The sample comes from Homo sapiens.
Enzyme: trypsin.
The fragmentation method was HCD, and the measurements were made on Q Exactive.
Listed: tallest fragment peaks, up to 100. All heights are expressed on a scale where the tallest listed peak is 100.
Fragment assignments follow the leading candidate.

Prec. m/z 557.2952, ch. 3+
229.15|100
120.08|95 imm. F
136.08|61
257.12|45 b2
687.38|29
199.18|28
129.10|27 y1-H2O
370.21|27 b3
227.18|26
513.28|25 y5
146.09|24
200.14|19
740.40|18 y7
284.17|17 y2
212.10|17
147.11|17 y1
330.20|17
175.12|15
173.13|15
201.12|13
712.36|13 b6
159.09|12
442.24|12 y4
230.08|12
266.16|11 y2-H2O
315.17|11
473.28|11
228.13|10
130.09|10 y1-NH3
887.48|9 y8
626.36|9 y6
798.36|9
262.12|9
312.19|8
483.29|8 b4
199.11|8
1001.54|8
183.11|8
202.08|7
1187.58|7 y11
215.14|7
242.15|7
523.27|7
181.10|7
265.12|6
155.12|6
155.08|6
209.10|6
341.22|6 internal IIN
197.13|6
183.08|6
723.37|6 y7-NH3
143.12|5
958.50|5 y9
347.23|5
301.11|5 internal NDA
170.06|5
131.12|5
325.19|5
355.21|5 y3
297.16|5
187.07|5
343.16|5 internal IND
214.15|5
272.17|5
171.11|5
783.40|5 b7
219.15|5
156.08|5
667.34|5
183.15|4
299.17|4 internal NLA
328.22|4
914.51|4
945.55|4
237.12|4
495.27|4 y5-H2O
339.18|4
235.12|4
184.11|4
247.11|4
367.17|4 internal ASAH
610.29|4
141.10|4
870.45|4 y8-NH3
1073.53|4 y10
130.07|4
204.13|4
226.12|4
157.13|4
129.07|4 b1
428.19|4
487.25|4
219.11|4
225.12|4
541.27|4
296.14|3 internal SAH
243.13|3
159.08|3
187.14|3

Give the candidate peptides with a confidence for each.
[Carbamidomethyl]-AQIINDAFNLASAHK (0.90)